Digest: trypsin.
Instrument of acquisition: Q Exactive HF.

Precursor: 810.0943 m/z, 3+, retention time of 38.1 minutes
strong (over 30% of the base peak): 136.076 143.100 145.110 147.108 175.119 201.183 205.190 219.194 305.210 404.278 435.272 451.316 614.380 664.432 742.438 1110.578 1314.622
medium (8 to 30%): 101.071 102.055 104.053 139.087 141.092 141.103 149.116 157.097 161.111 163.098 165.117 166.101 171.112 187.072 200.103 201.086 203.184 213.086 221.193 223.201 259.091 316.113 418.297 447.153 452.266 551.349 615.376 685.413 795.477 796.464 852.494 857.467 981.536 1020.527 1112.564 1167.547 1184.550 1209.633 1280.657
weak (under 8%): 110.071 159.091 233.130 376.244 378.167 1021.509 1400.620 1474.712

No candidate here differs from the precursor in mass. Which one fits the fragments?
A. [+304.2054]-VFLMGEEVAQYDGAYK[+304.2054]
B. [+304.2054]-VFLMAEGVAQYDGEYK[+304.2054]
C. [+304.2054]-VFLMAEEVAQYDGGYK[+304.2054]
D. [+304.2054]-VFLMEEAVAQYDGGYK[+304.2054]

Result: A, [+304.2054]-VFLMGEEVAQYDGAYK[+304.2054].

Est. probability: 99%
Assigned peaks:
  101.071 immonium Q
  102.055 immonium E
  104.053 immonium M
  136.076 immonium Y
  305.210 cleaved tag
  316.113 int. GEE
  404.278 b1
  447.153 int. MGEE
  451.316 y1
  551.349 b2
  614.380 y2
  664.432 b3
  685.413 y3
  742.438 y4
  795.477 b4
  852.494 b5
  857.467 y5
  981.536 b6
  1020.527 y6
  1110.578 b7
  1209.633 b8